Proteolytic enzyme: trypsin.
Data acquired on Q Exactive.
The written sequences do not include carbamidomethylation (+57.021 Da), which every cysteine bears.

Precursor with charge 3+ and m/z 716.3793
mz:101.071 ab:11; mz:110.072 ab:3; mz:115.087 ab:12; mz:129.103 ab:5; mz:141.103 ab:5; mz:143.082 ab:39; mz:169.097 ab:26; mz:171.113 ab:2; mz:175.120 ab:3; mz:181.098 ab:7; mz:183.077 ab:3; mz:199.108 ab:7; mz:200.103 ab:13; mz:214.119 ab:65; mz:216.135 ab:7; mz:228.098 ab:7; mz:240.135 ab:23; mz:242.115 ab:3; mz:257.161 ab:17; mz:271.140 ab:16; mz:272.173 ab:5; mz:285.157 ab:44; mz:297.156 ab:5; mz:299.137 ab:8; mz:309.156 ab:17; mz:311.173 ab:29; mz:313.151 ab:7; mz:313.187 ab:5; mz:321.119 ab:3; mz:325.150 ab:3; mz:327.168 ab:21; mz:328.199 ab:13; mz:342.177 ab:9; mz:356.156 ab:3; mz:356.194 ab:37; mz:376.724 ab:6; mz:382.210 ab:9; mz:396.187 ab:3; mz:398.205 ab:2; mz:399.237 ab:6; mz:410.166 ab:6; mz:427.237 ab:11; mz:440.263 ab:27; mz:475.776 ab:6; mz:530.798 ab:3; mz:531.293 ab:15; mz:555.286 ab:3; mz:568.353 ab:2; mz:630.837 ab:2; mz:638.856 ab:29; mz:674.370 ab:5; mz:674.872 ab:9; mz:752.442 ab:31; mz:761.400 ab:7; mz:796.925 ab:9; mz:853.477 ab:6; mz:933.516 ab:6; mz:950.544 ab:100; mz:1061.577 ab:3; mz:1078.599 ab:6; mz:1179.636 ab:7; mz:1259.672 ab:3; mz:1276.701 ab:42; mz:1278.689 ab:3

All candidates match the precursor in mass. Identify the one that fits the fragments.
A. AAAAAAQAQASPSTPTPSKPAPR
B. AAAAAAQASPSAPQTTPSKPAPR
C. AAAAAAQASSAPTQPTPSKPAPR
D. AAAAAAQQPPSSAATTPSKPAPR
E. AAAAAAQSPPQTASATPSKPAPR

Chosen: C (AAAAAAQASSAPTQPTPSKPAPR).

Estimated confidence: 0.99
What each peak is: 950.544 y9; 214.119 b3; 285.157 b4; 1276.701 y12; 143.082 b2; 356.194 b5; 752.442 y7; 638.856 y12^2; 440.263 y4; 169.097 AP internal; 327.168 PTQ internal; 309.156 PTQ-H2O internal; 257.161 a4; 271.140 AAQ internal; 531.293 y10-NH3^2; 200.103 AQ internal; 328.199 y6^2; 115.087 a2; 101.071 immonium Q; 427.237 b6; 796.925 y16^2; 342.177 AAAQ internal; 1179.636 y11; 761.400 y15^2; 199.108 PT internal; 216.135 SK internal; 181.098 PT-H2O internal; 933.516 y9-NH3; 376.724 y7^2; 399.237 a6; 475.776 y9^2; 1078.599 y10; 272.173 y2; 674.370 y13^2; 313.187 PSK internal; 141.103 AP-CO internal; 175.120 y1; 1259.672 y12-NH3; 530.798 y10-H2O^2; 1061.577 y10-NH3; 555.286 b7; 568.353 y5; 171.113 PT-CO internal; 398.205 APTQ internal